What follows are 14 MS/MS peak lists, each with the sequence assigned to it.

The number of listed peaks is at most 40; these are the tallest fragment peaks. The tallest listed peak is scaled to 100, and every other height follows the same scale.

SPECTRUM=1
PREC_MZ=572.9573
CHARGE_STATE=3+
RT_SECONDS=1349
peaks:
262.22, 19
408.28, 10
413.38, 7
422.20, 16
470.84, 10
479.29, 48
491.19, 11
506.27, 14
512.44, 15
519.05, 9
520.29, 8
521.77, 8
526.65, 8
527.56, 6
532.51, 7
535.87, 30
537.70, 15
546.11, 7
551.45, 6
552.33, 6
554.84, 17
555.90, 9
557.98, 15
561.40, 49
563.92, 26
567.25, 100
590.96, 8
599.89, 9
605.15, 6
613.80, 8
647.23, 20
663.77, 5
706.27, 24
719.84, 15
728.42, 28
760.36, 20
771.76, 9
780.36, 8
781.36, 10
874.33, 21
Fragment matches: 262.22 y2, 422.20 b5^2, 479.29 b6^2, 491.19 b2, 506.27 y8^2, 519.05 y4, 535.87 b7^2, 567.25 p-18^3, 590.96 b8-18^2, 599.89 b8^2, 613.80 y10^2, 647.23 y5, 663.77 b9^2, 706.27 b4, 728.42 b10^2, 760.36 y6, 771.76 b11^2, 874.33 y7
Top candidate: (tmtpro)-GETNHNIQQESR 0.99
Mods: a TMTpro tag on the N-terminus

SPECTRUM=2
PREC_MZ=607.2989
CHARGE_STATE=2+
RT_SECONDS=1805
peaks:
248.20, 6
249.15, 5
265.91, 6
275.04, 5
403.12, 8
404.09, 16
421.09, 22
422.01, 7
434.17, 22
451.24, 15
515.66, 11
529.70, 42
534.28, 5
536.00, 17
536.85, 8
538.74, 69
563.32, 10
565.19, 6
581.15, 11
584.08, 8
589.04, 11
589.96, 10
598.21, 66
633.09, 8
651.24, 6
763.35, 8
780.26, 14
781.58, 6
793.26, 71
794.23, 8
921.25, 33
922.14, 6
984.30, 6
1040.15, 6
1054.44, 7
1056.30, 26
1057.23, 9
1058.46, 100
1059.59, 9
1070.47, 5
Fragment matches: 275.04 y2-18, 403.12 y3-18, 404.09 y3-17, 421.09 y3, 422.01 y3 M+1, 434.17 b1, 529.70 b6^2, 536.00 y4, 536.85 y4 M+1, 563.32 b2-18, 581.15 b2, 598.21 p-18^2, 633.09 y5, 780.26 y6, 793.26 b4, 794.23 b4 M+1, 921.25 b5, 922.14 b5 M+1, 1058.46 b6, 1059.59 b6 M+1
Top candidate: (tmtpro)-EFPDQHH 0.99
Mods: a TMTpro tag on the N-terminus

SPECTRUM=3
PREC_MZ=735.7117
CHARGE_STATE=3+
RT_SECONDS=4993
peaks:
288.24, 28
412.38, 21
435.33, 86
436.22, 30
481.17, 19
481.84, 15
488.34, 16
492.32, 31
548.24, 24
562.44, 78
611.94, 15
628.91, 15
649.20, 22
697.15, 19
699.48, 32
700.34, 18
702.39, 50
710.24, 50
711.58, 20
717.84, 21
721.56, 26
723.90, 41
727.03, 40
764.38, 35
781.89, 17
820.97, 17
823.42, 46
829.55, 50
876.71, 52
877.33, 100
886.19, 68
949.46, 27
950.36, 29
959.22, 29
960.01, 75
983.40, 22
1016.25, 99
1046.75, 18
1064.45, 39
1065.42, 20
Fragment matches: 288.24 y2, 412.38 b4^2, 435.33 y3, 436.22 y3 M+1, 548.24 y4, 611.94 y11^2, 628.91 b8^2, 649.20 y5, 710.24 b3, 721.56 b10^2, 764.38 y6, 823.42 b4, 829.55 b12^2, 886.19 b13^2, 949.46 y8, 950.36 b14-18^2, 959.22 b14^2, 983.40 b5, 1016.25 b15^2, 1064.45 y9, 1065.42 y9 M+1
Top candidate: (tmtpro)-YLEIC(cam)SADGQDTLFLR 0.99
Mods: a TMTpro tag on the N-terminus and carbamidomethylation on C5

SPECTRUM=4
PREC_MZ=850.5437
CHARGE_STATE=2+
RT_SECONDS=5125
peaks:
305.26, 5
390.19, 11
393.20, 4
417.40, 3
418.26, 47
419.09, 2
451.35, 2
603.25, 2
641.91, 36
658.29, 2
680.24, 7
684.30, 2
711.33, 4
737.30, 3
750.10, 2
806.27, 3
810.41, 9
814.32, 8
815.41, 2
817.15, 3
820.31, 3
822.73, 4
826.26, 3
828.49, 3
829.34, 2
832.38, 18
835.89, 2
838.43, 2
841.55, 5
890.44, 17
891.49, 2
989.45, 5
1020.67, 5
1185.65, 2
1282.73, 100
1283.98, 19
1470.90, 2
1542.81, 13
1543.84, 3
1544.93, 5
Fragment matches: 390.19 a1, 418.26 b1, 419.09 b1 M+1, 641.91 y12^2, 680.24 y6, 711.33 b4, 810.41 b5, 841.55 p-18^2, 890.44 y8, 891.49 y8 M+1, 989.45 y9, 1020.67 b7, 1185.65 y11, 1282.73 y12
Top candidate: (tmtpro)-LPPVVPLPPPTLR 0.90
Mods: a TMTpro tag on the N-terminus

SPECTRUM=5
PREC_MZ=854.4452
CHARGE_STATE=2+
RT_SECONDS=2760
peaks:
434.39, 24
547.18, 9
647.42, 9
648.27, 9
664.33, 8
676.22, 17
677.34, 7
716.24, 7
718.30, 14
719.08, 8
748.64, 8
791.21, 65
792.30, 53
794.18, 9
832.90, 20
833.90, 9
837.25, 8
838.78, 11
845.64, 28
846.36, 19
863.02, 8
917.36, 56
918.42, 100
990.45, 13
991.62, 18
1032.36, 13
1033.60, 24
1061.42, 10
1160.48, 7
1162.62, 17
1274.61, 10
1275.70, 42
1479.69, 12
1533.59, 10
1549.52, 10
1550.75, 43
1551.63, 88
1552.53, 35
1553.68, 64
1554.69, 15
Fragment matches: 547.18 b2, 647.42 y7, 676.22 b3, 677.34 b3 M+1, 718.30 y8, 791.21 b4, 845.64 p-18^2, 846.36 y9, 917.36 y10, 990.45 b6, 1032.36 y11, 1061.42 b7, 1274.61 y13, 1533.59 b13
Top candidate: (tmtpro)-ELEDAQAGSGTIGR 0.99
Mods: a TMTpro tag on the N-terminus

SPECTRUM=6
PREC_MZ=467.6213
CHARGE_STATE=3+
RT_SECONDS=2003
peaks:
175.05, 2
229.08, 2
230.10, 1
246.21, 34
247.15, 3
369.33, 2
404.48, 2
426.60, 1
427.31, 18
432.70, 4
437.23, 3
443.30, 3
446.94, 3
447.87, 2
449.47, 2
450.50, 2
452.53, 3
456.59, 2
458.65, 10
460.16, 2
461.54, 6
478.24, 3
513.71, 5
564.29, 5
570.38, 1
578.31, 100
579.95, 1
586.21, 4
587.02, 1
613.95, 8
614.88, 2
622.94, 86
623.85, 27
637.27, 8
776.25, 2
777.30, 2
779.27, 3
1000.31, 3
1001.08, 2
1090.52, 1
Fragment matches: 175.05 y1, 229.08 y2-17, 246.21 y2, 369.33 b1^2, 478.24 b3^2, 513.71 b4^2, 578.31 b5^2, 613.95 b6^2
Top candidate: (tmtpro)-K(tmtpro)AFAEAR 0.98
Mods: a TMTpro tag on the N-terminus and a TMTpro tag on K1

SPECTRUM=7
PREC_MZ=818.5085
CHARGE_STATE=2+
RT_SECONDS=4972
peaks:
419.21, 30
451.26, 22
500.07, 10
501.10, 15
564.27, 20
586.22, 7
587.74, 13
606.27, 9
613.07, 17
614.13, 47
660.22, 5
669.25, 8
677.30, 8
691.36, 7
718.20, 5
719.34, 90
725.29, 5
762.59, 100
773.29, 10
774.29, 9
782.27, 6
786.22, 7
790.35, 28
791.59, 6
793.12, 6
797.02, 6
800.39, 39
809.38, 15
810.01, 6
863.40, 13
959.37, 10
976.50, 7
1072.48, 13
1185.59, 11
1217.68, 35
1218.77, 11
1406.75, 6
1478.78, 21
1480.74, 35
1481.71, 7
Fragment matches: 419.21 b1, 451.26 y1, 564.27 y2, 660.22 b4, 677.30 y3, 773.29 b5, 809.38 p-18^2, 863.40 y4, 959.37 b6, 976.50 y5, 1072.48 b7, 1185.59 b8, 1217.68 y8, 1218.77 y8 M+1
Top candidate: (tmtpro)-NPGSLWILK(tmtpro) 0.99
Mods: a TMTpro tag on the N-terminus and a TMTpro tag on K9

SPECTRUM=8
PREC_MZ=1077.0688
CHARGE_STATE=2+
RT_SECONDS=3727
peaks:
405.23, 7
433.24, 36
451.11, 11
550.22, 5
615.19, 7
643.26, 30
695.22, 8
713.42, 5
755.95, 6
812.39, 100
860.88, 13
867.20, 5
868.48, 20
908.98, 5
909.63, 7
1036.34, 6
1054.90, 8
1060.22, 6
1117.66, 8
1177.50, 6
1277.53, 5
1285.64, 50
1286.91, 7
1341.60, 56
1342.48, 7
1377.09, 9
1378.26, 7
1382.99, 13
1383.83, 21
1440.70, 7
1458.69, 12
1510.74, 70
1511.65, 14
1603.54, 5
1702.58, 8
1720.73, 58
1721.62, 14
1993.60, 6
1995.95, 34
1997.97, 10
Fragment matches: 405.23 a1, 433.24 b1, 643.26 b3 or y11^2, 755.95 y13^2, 812.39 y7, 860.88 y15^2, 868.48 b5, 1285.64 y11, 1341.60 b9, 1342.48 b9 M+1, 1510.74 y13, 1511.65 y13 M+1, 1720.73 y15, 1721.62 y15 M+1
Top candidate: (tmtpro)-QPLPQPTC(cam)DPEQLGLR 0.90
Mods: a TMTpro tag on the N-terminus and carbamidomethylation on C8

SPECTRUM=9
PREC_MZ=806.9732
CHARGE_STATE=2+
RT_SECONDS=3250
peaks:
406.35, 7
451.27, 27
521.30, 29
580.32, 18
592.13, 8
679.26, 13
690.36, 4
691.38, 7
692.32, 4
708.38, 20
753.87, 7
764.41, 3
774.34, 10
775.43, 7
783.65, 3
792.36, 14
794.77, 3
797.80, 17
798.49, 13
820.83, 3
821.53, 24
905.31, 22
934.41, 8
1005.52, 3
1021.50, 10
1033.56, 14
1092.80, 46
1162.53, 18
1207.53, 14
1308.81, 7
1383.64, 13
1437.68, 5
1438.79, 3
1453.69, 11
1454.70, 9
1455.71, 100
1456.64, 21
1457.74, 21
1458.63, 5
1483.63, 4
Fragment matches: 406.35 b1, 451.27 y1, 521.30 b2, 580.32 y2, 592.13 b3, 679.26 b4, 690.36 y3-18, 691.38 y3-17, 692.32 y3-17 M+1, 708.38 y3, 764.41 a5, 774.34 b5-18, 792.36 b5, 797.80 p-18^2, 821.53 y4, 905.31 b6, 934.41 y5, 1005.52 a7, 1021.50 y6, 1033.56 b7, 1092.80 y7, 1162.53 b8, 1207.53 y8
Top candidate: (tmtpro)-TDASILQEK(tmtpro) 0.99
Mods: a TMTpro tag on the N-terminus and a TMTpro tag on K9

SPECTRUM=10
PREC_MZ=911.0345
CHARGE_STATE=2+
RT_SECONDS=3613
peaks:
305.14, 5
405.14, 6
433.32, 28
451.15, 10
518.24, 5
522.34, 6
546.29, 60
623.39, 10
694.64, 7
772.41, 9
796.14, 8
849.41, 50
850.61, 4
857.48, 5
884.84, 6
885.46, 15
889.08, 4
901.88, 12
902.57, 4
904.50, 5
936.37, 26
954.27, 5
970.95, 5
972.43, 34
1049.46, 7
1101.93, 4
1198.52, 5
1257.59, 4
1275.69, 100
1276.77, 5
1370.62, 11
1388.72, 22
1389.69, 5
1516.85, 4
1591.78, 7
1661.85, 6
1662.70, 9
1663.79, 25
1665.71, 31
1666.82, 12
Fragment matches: 405.14 a1, 433.32 b1 or y1-18, 451.15 y1, 518.24 a2, 522.34 y2, 546.29 b2, 623.39 y3, 772.41 b4, 849.41 y5, 857.48 a5, 885.46 b5, 901.88 p-18^2, 936.37 y6, 972.43 b6, 1049.46 y7, 1198.52 b8, 1257.59 y9-18, 1275.69 y9, 1276.77 y9 M+1, 1370.62 b10, 1388.72 y10, 1389.69 y10 M+1
Top candidate: (tmtpro)-QLPELSPETAK(tmtpro) 0.99
Mods: a TMTpro tag on the N-terminus and a TMTpro tag on K11

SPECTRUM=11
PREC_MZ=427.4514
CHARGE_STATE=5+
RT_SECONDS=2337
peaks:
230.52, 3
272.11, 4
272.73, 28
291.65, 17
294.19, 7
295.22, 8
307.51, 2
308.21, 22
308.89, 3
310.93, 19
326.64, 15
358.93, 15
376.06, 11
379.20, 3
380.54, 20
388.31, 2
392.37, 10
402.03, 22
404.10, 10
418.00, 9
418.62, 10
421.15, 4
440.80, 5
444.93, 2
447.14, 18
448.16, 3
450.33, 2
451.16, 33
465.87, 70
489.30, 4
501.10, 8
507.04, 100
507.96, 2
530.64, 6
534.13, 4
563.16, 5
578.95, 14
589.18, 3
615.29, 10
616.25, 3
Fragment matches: 376.06 b1, 418.62 y8^3, 440.80 b7^2, 447.14 b2, 448.16 b2 M+1, 451.16 y1, 465.87 y5^2, 489.30 b8^2, 507.04 y11^3, 578.95 y7^2, 615.29 b4, 616.25 b4 M+1
Top candidate: (tmtpro)-AAPAPAPPPEPERPK(tmtpro) 0.98
Mods: a TMTpro tag on the N-terminus and a TMTpro tag on K15

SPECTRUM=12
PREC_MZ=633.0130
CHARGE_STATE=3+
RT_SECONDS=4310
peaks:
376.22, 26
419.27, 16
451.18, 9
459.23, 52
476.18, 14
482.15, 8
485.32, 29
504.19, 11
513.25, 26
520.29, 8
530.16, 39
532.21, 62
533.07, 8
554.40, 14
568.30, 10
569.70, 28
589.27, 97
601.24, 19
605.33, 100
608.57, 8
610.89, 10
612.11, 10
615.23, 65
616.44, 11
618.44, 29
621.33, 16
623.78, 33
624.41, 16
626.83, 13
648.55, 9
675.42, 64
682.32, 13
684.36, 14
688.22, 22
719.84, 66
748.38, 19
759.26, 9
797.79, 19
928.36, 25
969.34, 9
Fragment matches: 376.22 b1, 459.23 y4, 485.32 y10^2, 530.16 y5, 569.70 b8^2, 601.24 y6, 605.33 b9^2, 675.42 b11-18^2 or y13-18^2, 684.36 y13^2 or b11^2, 688.22 y7, 719.84 b12^2, 748.38 b13^2, 759.26 y8, 797.79 b14^2, 928.36 b6, 969.34 y10
Top candidate: (tmtpro)-APGPWDPLASAAGVQR 0.90
Mods: a TMTpro tag on the N-terminus

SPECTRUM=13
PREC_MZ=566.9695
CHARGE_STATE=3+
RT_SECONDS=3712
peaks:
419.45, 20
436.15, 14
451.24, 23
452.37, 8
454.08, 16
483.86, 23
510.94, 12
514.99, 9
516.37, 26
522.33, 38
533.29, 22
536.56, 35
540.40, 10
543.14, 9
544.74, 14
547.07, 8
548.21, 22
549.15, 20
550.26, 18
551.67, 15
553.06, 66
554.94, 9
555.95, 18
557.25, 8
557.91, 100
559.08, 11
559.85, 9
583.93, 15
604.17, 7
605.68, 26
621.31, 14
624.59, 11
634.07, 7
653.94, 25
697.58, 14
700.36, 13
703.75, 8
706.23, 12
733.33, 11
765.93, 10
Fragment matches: 533.29 y5, 583.93 b7^2, 604.17 y6, 733.33 y7
Top candidate: (tmtpro)-YQQLEEASASLR 0.90
Mods: a TMTpro tag on the N-terminus

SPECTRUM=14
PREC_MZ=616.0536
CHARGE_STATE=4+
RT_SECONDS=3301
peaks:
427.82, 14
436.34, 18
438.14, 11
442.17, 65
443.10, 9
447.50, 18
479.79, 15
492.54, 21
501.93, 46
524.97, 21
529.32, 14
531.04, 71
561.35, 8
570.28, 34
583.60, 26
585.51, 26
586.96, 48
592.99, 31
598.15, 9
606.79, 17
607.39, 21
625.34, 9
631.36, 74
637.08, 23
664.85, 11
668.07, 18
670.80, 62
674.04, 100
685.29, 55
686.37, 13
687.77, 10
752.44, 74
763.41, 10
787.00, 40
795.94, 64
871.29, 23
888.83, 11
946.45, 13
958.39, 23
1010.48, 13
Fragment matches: 436.34 y7^2, 442.17 y4, 443.10 y4 M+1, 479.79 y8^2, 501.93 b9^3, 529.32 b6^2, 531.04 b10^3, 561.35 y9^2, 570.28 y5, 592.99 b11^3, 631.36 b12^3, 670.80 b8^2, 674.04 b13^3, 685.29 y6, 686.37 y6 M+1, 752.44 b9^2, 787.00 b10-18^2, 795.94 b10^2, 871.29 y7, 888.83 b11^2, 946.45 b12^2, 958.39 y8, 1010.48 b13^2
Top candidate: (tmtpro)-SQHERDPWYSWDQPGLR 0.99
Mods: a TMTpro tag on the N-terminus

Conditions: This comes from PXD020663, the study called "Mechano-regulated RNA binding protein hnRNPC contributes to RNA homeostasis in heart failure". Species: Homo sapiens. The study asks how extracellular matrix remodelling in heart failure changes the RNA-binding protein hnRNPC, its localisation to the sarcomeric Z-disk, and alternative splicing. The proteomics part uses hnRNPC immunoprecipitation and TMT-labelled quantitative proteomics. Digest: trypsin. Data were collected with CID fragmentation on Orbitrap Fusion Lumos. The fragment scans are low resolution (about ±0.5 m/z).